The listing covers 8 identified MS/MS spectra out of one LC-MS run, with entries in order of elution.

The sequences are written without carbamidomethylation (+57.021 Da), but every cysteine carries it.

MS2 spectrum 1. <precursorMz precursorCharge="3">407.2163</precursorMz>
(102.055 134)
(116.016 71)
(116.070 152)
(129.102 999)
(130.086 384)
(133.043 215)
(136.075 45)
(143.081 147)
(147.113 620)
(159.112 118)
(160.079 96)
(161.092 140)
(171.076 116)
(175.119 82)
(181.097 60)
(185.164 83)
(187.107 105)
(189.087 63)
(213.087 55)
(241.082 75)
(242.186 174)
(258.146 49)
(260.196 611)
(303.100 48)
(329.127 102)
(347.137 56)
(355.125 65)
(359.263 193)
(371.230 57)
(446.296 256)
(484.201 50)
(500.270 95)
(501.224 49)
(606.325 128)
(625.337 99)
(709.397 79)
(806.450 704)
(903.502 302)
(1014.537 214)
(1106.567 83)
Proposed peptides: {"LKEENCSVLK": 0.99}
Precursor error: -0.6 ppm
Backbone bonds with an ion: 8 of 9
Measured neutral mass: 1218.627 Da
Order taken from the database: L1-K2
Annotation:
| m/z | ion |
|---|---|
| 102.055 | E immonium |
| 129.102 | y1-H2O+ |
| 130.086 | y1-NH3+ |
| 133.043 | C(cam) immonium |
| 147.113 | y1+ |
| 242.186 | b2+ |
| 260.196 | y2+ |
| 329.127 | int CSV-H2O |
| 347.137 | int CSV |
| 359.263 | y3+ |
| 371.230 | b3+ |
| 446.296 | y4+ |
| 500.270 | b4+ |
| 606.325 | y5+ |

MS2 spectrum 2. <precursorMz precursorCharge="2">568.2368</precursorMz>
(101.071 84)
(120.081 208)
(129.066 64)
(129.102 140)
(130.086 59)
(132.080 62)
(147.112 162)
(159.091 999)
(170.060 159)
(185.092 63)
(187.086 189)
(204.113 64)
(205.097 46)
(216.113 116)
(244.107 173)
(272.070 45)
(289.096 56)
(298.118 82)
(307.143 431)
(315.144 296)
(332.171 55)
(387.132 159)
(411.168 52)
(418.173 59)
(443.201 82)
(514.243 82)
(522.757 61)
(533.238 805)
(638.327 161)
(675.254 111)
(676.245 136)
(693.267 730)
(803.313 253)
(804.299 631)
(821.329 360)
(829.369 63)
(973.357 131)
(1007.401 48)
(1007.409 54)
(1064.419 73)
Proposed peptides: {"AGWQCPECK": 0.99}
Precursor error: +0.3 ppm
Backbone bonds with an ion: 7 of 8
Measured neutral mass: 1134.459 Da
Order taken from the database: P6-E7
Annotation:
| m/z | ion |
|---|---|
| 101.071 | a2+ |
| 129.066 | b2+ |
| 129.102 | y1-H2O+ |
| 130.086 | y1-NH3+ |
| 147.112 | y1+ |
| 159.091 | W immonium |
| 216.113 | int GW-CO |
| 244.107 | int GW |
| 289.096 | int QC |
| 307.143 | y2+ |
| 315.144 | b3+ |
| 387.132 | int CPE |
| 411.168 | y6++ |
| 418.173 | y3-H2O+ |
| 443.201 | b4+ |
| 533.238 | y4+ |
| 675.254 | y5-H2O+ |
| 676.245 | y5-NH3+ |
| 693.267 | y5+ |
| 803.313 | y6-H2O+ |
| 804.299 | y6-NH3+ |
| 821.329 | y6+ |
| 1007.409 | y7+ |
| 1064.419 | y8+ |

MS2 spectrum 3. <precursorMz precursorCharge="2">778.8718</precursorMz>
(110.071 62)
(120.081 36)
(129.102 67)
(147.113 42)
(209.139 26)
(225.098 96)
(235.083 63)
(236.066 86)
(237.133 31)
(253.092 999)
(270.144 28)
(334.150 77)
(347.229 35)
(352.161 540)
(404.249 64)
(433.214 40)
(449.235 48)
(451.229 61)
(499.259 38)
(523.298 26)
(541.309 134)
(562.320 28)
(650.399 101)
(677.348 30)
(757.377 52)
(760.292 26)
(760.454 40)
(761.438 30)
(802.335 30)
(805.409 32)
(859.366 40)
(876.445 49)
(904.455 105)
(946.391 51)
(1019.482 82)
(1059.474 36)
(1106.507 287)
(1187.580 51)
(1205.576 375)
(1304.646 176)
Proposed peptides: {"DHVVSDFSEHGSLK": 0.99}
Precursor error: +1.5 ppm
Backbone bonds with an ion: 10 of 13
Measured neutral mass: 1555.729 Da
Order taken from the database: D1-H2, S8-E9, S12-L13
Annotation:
| m/z | ion |
|---|---|
| 110.071 | H immonium |
| 120.081 | F immonium |
| 129.102 | y1-H2O+ |
| 147.113 | y1+ |
| 209.139 | int HV-CO |
| 225.098 | a2+ |
| 235.083 | b2-H2O+ |
| 237.133 | int HV |
| 253.092 | b2+ |
| 334.150 | b3-H2O+ |
| 347.229 | y3+ |
| 352.161 | b3+ |
| 404.249 | y4+ |
| 433.214 | b4-H2O+ |
| 451.229 | b4+ |
| 523.298 | y5-H2O+ |
| 541.309 | y5+ |
| 757.377 | y7+ |
| 904.455 | y8+ |
| 1019.482 | y9+ |
| 1106.507 | y10+ |
| 1205.576 | y11+ |
| 1304.646 | y12+ |

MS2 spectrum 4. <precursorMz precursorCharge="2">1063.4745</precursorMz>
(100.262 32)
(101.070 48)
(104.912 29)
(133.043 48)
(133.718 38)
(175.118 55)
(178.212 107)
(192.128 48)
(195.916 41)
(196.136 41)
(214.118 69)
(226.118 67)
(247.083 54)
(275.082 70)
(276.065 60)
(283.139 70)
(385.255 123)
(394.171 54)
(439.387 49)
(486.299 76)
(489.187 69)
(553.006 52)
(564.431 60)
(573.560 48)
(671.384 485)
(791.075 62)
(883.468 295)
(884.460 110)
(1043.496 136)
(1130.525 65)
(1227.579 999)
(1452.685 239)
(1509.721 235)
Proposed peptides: {"VNCDQGPQPSCPDGQTPLR": 0.99}
Precursor error: +1.3 ppm
Backbone bonds with an ion: 11 of 18
Measured neutral mass: 2124.934 Da
Order taken from the database: V1-N2, C3-Q5, P7-Q8, P12-D13, G14-Q15, P17-L18
Annotation:
| m/z | ion |
|---|---|
| 101.070 | Q immonium |
| 133.043 | C(cam) immonium |
| 175.118 | y1+ |
| 214.118 | b2+ |
| 226.118 | int PQ |
| 247.083 | int NC-CO |
| 275.082 | int NC |
| 276.065 | int CD |
| 283.139 | int QGP |
| 385.255 | y3+ |
| 486.299 | y4+ |
| 671.384 | y6+ |
| 883.468 | y8+ |
| 1043.496 | y9+ |
| 1130.525 | y10+ |
| 1227.579 | y11+ |
| 1452.685 | y13+ |
| 1509.721 | y14+ |

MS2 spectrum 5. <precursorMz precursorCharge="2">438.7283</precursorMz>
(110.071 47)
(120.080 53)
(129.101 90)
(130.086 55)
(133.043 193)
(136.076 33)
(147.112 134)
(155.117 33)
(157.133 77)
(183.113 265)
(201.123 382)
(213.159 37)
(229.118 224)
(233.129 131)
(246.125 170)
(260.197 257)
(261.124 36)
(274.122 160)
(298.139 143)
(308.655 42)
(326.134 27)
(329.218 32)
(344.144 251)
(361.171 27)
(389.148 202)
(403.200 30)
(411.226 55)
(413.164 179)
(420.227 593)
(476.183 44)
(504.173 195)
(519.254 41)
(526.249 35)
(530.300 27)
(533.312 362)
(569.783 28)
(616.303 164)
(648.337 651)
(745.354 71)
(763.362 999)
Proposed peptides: {"LDDICLK": 0.99}
Precursor error: -0.2 ppm
Backbone bonds with an ion: 6 of 6
Measured neutral mass: 875.442 Da
Order taken from the database: none
Annotation:
| m/z | ion |
|---|---|
| 129.101 | y1-H2O+ |
| 130.086 | y1-NH3+ |
| 133.043 | C(cam) immonium |
| 147.112 | y1+ |
| 201.123 | a2+ |
| 229.118 | b2+ |
| 246.125 | int IC-CO |
| 260.197 | y2+ |
| 274.122 | int IC |
| 326.134 | b3-H2O+ |
| 344.144 | b3+ |
| 389.148 | int DIC |
| 403.200 | y3-NH3+ |
| 420.227 | y3+ |
| 504.173 | int DDIC |
| 533.312 | y4+ |
| 648.337 | y5+ |
| 745.354 | y6-H2O+ |
| 763.362 | y6+ |

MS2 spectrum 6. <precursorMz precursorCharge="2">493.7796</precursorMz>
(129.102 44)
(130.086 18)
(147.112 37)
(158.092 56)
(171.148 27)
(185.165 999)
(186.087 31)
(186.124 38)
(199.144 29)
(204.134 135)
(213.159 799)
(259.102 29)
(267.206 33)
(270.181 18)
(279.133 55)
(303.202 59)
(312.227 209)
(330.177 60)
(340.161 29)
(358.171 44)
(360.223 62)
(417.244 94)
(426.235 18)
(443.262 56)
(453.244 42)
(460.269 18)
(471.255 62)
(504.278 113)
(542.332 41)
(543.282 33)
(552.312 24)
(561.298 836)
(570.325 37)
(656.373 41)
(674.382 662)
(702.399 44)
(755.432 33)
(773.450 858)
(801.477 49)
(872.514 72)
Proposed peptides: {"NAVELELAK": 0.90}
Precursor error: +0.2 ppm
Backbone bonds with an ion: 5 of 8
Measured neutral mass: 985.545 Da
Order taken from the database: E4-L5, E6-A8
Annotation:
| m/z | ion |
|---|---|
| 129.102 | y1-H2O+ |
| 130.086 | y1-NH3+ |
| 147.112 | y1+ |
| 158.092 | a2+ |
| 186.087 | b2+ |
| 460.269 | y4+ |
| 702.399 | y6+ |
| 801.477 | y7+ |
| 872.514 | y8+ |

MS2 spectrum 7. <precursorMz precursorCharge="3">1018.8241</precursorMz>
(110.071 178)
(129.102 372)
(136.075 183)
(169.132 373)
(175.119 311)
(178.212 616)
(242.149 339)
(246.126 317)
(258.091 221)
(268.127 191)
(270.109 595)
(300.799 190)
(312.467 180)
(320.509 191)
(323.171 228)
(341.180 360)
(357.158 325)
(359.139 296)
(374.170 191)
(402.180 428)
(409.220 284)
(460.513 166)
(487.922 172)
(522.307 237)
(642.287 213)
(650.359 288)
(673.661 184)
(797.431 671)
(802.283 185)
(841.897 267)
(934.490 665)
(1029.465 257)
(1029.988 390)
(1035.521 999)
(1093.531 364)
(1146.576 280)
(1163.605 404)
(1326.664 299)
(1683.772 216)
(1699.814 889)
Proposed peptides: {"DGPVCLQVKPCTPEFYQTHFQLAYR": 0.99}
Precursor error: -0.8 ppm
Backbone bonds with an ion: 14 of 24
Measured neutral mass: 3053.450 Da
Order taken from the database: D1-P3, V4-L6, Q7-V8, P10-T12, P13-F15, A23-Y24
Annotation:
| m/z | ion |
|---|---|
| 110.071 | H immonium |
| 136.075 | Y immonium |
| 175.119 | y1+ |
| 242.149 | int LQ |
| 258.091 | int PC |
| 270.109 | b3+ |
| 357.158 | int PVC |
| 359.139 | int PCT |
| 374.170 | int PEF |
| 402.180 | int CLQ |
| 409.220 | y3+ |
| 522.307 | y4+ |
| 642.287 | b6+ |
| 650.359 | y5+ |
| 797.431 | y6+ |
| 841.897 | y13-NH3++ |
| 934.490 | y7+ |
| 1029.465 | y16++ |
| 1035.521 | y8+ |
| 1093.531 | y17++ |
| 1146.576 | y9-NH3+ |
| 1163.605 | y9+ |
| 1326.664 | y10+ |
| 1699.814 | y13+ |

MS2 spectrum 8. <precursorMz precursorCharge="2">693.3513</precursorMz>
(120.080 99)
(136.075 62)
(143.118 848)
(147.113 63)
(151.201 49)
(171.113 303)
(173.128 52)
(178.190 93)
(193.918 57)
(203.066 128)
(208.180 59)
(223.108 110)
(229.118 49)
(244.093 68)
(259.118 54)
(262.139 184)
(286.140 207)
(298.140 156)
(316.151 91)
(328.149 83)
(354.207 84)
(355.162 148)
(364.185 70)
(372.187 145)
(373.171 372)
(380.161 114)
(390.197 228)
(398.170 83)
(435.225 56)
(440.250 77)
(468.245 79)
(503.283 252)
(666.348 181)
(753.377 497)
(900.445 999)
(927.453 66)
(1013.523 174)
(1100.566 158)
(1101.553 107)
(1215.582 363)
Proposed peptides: {"GLDSLFSYLQDK": 0.99}
Precursor error: +0.4 ppm
Backbone bonds with an ion: 10 of 11
Measured neutral mass: 1384.688 Da
Order taken from the database: G1-L2
Annotation:
| m/z | ion |
|---|---|
| 120.080 | F immonium |
| 136.075 | Y immonium |
| 143.118 | a2+ |
| 147.113 | y1+ |
| 171.113 | b2+ |
| 203.066 | int DS |
| 229.118 | int LD |
| 244.093 | int QD |
| 262.139 | y2+ |
| 286.140 | b3+ |
| 298.140 | int LDS-H2O |
| 316.151 | int LDS |
| 355.162 | b4-H2O+ |
| 364.185 | int SYL |
| 372.187 | y3-H2O+ |
| 373.171 | b4+ |
| 380.161 | int FSY-H2O |
| 390.197 | y3+ |
| 398.170 | int FSY |
| 435.225 | int SLFS |
| 468.245 | b5-H2O+ |
| 503.283 | y4+ |
| 666.348 | y5+ |
| 753.377 | y6+ |
| 900.445 | y7+ |
| 1013.523 | y8+ |
| 1100.566 | y9+ |
| 1215.582 | y10+ |

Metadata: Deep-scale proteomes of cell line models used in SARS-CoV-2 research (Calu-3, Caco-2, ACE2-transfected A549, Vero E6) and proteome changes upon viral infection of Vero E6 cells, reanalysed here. Digestion of the proteins employed trypsin. Mass spectrometer used: Orbitrap Fusion Lumos.